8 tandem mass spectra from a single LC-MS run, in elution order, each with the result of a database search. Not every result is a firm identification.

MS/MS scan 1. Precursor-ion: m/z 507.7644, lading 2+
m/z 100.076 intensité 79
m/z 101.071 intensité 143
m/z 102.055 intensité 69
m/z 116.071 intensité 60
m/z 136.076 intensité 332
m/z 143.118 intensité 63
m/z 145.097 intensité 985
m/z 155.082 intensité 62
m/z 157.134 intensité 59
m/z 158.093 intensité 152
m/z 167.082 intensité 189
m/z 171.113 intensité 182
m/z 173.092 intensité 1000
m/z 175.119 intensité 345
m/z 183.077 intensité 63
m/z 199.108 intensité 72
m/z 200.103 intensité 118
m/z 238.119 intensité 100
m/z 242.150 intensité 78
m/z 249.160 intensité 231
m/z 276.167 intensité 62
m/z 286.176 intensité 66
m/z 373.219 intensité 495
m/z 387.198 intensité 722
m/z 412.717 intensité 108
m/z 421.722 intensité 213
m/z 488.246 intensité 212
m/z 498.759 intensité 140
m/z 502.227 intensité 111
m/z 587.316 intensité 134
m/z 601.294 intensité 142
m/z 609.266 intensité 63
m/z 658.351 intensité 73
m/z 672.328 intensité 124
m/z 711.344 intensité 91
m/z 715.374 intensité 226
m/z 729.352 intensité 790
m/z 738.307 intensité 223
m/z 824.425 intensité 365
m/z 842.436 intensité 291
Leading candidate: no confident match

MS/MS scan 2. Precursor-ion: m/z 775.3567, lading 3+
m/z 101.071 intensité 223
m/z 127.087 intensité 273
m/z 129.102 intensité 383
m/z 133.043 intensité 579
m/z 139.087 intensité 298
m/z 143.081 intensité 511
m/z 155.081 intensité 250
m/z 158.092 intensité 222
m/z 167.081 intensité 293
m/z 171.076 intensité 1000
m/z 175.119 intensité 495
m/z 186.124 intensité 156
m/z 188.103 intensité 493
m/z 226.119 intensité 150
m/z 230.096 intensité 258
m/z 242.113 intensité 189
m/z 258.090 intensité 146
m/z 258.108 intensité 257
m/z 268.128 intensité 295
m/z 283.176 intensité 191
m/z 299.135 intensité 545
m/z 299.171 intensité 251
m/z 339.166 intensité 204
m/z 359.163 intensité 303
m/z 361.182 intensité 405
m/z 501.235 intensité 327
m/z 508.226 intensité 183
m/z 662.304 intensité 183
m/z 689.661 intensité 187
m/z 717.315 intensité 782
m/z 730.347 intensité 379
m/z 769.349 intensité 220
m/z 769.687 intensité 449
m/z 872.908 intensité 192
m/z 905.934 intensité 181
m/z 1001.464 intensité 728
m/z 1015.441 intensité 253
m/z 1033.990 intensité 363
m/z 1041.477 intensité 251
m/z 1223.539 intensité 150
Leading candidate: no confident match

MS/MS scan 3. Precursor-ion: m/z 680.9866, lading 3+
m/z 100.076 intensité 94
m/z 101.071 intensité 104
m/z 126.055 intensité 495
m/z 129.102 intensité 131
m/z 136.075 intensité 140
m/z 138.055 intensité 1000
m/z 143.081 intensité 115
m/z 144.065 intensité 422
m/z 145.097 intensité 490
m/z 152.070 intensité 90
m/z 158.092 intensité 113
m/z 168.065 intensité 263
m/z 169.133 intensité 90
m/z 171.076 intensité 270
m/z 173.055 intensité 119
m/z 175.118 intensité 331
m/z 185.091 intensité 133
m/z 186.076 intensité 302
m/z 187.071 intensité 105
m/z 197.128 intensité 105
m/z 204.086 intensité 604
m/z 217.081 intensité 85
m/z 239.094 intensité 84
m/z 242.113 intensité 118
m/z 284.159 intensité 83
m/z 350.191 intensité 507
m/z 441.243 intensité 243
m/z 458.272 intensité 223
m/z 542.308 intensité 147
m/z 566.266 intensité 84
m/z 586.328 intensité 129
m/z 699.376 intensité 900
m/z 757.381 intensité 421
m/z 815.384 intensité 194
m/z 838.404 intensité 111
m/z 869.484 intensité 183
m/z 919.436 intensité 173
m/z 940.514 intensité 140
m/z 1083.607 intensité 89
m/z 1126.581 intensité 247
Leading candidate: no confident match

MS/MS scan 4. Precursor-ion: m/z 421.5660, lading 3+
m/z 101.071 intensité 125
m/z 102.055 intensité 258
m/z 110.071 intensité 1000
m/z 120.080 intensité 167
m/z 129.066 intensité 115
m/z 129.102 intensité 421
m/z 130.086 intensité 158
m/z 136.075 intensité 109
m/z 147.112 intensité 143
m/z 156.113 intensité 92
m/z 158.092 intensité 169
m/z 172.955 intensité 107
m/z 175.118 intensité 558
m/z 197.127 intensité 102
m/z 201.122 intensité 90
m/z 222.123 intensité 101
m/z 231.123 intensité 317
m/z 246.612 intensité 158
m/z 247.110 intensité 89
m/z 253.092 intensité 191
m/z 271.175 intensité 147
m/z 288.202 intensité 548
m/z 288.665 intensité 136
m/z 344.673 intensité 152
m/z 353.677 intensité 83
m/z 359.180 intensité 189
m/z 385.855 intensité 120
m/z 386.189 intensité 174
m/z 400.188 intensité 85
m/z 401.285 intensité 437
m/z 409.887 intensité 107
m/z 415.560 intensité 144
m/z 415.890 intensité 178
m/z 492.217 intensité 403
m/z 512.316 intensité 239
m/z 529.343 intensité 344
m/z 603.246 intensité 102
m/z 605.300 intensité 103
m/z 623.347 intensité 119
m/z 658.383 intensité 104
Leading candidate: (pyro)-QKHDIEQILR, probability 0.99
Chemical formula: C55H91N17O17
Calculated mass: 1261.6779 Da
Error: -1.4 ppm
Order not fixed by the main ion series: Q1-D4
Fragment ions: 101.071 [imm Q] | 102.055 [imm E] | 110.071 [imm H] | 158.092 [y1-NH3] | 175.118 [y1] | 222.123 [b2-H2O] | 246.612 [b4(2+)] | 253.092 [internal HD] | 271.175 [y2-NH3] | 288.202 [y2] | 359.180 [b3-H2O] | 401.285 [y3] | 415.560 [parent-H2O(3+)] | 415.890 [parent-NH3(3+)] | 492.217 [b4] | 512.316 [y4-NH3] | 529.343 [y4] | 605.300 [b5] | 658.383 [y5]

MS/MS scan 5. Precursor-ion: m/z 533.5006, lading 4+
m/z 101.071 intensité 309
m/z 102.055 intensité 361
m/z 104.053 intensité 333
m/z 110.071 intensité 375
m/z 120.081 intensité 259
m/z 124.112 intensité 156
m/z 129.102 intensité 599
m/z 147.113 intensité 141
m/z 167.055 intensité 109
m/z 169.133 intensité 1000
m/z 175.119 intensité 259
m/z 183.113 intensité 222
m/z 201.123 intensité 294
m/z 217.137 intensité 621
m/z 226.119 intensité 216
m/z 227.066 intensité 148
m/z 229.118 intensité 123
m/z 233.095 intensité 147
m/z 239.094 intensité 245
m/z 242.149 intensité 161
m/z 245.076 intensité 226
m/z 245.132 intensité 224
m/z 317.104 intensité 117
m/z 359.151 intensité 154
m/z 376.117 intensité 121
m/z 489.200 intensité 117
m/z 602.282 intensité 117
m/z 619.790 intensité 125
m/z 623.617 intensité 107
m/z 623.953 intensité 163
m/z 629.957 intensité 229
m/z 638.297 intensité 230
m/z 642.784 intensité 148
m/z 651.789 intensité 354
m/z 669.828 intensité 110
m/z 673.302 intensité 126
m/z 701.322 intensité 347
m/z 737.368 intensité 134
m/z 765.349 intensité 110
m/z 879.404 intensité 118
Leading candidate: LMEDLQVEEDKVNHM(ox)ER, probability 0.99
Chemical formula: C87H143N25O33S2
Calculated mass: 2129.9722 Da
Error: +0.5 ppm
Order not fixed by the main ion series: E8-E16
Fragment ions: 101.071 [imm Q] | 102.055 [imm E] | 104.053 [imm M] | 110.071 [imm H] | 175.119 [y1] | 217.137 [a2] | 245.132 [b2] | 376.117 [internal MED] | 489.200 [b4] | 602.282 [b5] | 619.790 [y10-CH4SO(2+)] | 638.297 [y5-CH4SO] | 642.784 [y10-H2O(2+)] | 651.789 [y10(2+)] | 673.302 [y16(3+)] | 701.322 [y11(2+)] | 737.368 [y6-CH4SO] | 765.349 [y12(2+)] | 879.404 [y14(2+)]

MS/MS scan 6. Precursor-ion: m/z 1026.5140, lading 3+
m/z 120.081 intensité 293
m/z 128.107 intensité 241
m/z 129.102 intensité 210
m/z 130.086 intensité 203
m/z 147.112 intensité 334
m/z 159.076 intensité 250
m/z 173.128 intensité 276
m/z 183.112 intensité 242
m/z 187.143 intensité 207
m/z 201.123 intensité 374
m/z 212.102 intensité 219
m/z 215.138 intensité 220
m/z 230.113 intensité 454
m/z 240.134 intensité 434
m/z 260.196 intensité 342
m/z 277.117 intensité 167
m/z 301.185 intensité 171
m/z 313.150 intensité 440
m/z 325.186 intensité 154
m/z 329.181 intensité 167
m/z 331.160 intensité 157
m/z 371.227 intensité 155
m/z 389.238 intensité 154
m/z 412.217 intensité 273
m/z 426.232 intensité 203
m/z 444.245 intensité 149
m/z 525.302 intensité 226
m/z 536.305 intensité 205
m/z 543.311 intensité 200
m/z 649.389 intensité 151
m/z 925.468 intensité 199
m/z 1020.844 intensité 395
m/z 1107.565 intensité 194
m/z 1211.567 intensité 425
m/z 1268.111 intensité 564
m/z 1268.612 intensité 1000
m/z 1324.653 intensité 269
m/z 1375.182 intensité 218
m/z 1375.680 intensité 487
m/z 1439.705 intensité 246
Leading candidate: VTGATIINDTQDLREEDVGTNADLFEIK, probability 0.90
Chemical formula: C131H213N35O50
Calculated mass: 3076.5201 Da
Error: +0.0 ppm
Order not fixed by the main ion series: V1-T2, G3-A4, N8-V18, G19-D23
Fragment ions: 120.081 [imm F] | 129.102 [y1-H2O] | 130.086 [y1-NH3] | 147.112 [y1] | 159.076 [internal TG] | 173.128 [a2] | 183.112 [b2-H2O] | 187.143 [internal TI-CO] | 201.123 [b2] | 212.102 [internal TQ-H2O] | 215.138 [internal TI] | 230.113 [internal TQ] | 240.134 [b3-H2O] | 260.196 [y2] | 277.117 [internal FE] | 301.185 [a4] | 329.181 [b4] | 331.160 [internal TGAT] | 371.227 [y3-H2O] | 389.238 [y3] | 412.217 [b5-H2O] | 525.302 [b6-H2O] | 536.305 [y4] | 543.311 [b6] | 649.389 [y5] | 1020.844 [parent-NH3(3+)] | 1107.565 [y10] | 1211.567 [y21(2+)] | 1268.111 [y22(2+)] | 1268.612 [y22(2+) isotope] | 1324.653 [y23(2+)] | 1375.182 [y24(2+)] | 1375.680 [y24(2+) isotope]

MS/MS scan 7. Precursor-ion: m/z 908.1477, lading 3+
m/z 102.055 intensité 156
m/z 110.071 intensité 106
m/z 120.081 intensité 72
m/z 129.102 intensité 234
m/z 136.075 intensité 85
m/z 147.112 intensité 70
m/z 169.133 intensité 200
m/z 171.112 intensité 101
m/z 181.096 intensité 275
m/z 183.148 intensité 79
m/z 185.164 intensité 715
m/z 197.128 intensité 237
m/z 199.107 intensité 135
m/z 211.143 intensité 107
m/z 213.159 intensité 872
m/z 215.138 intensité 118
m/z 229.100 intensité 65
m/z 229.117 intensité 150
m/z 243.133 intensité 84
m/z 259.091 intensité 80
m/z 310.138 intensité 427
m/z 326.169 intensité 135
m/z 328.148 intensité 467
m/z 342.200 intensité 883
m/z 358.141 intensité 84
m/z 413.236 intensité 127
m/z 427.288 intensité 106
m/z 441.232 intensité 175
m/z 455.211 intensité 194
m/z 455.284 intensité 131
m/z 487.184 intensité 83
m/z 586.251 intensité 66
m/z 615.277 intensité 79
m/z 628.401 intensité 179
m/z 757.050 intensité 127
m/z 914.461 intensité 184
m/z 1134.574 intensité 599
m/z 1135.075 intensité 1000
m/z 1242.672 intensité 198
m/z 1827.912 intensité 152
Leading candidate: IVEIPTEIPVEEMPMEEKPIVTAK, probability 0.90
Chemical formula: C122H204N26O39S2
Calculated mass: 2721.4220 Da
Error: -0.3 ppm
Order not fixed by the main ion series: I1-V2, P5-I8, P9-M13, P14-K18, P19-A23
Fragment ions: 102.055 [imm E] | 129.102 [y1-H2O] | 147.112 [y1] | 169.133 [internal PV-CO] | 171.112 [internal PT-CO] | 181.096 [internal PT-H2O] | 183.148 [internal IP-CO] | 185.164 [a2] | 197.128 [internal PV] | 199.107 [internal PT] | 211.143 [internal IP] | 213.159 [b2] | 215.138 [internal EI-CO] | 229.100 [internal MP] | 229.117 [internal VE] | 243.133 [internal EI] | 259.091 [internal EE] | 310.138 [internal PTE-H2O] | 326.169 [internal PVE] | 328.148 [internal PTE] | 342.200 [b3] | 358.141 [internal EMP] | 427.288 [a4] | 441.232 [internal EIPT] | 455.211 [internal PVEE] | 455.284 [b4] | 487.184 [internal EEMP] | 586.251 [internal PVEEM] | 615.277 [internal PMEEK] | 628.401 [y6] | 914.461 [y16(2+)] | 1134.574 [y20(2+)] | 1135.075 [y20(2+) isotope] | 1242.672 [y11] | 1827.912 [y16]

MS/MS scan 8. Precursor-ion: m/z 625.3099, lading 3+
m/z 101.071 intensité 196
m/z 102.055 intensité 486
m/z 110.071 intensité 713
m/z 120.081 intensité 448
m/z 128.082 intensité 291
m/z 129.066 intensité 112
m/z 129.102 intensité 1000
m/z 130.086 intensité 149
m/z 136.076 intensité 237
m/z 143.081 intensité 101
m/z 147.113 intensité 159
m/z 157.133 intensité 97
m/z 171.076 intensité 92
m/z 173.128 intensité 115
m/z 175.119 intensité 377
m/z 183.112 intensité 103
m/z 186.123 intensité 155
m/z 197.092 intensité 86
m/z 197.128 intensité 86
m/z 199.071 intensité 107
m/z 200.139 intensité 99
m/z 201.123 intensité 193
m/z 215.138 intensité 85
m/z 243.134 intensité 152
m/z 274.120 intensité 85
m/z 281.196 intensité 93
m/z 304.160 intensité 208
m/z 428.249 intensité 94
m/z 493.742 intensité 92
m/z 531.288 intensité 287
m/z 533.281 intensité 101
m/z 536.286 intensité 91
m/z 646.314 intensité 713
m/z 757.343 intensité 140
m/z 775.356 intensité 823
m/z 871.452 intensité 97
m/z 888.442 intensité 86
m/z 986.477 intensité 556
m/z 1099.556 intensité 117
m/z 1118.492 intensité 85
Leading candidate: GKLEQSLDDLEDNLER, probability 0.99
Chemical formula: C77H128N22O32
Calculated mass: 1872.9065 Da
Error: +0.7 ppm
Order not fixed by the main ion series: G1-K2, L3-E4, Q5-L7, N13-L14
Fragment ions: 101.071 [imm Q] | 102.055 [imm E] | 173.128 [internal SL-CO] | 175.119 [y1] | 183.112 [internal SL-H2O] | 186.123 [b2] | 201.123 [internal SL] | 215.138 [internal LE-CO] | 243.134 [internal LE] | 281.196 [b3-H2O] | 304.160 [y2] | 428.249 [b4] | 493.742 [b9(2+)] | 531.288 [y4] | 646.314 [y5] | 757.343 [y6-H2O] | 775.356 [y6] | 871.452 [b8] | 888.442 [y7] | 986.477 [b9] | 1099.556 [b10] | 1118.492 [y9]

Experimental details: Species: Brugia malayi. Proteins were cut into peptides with trypsin. Tandem mass spectra were obtained on Q Exactive.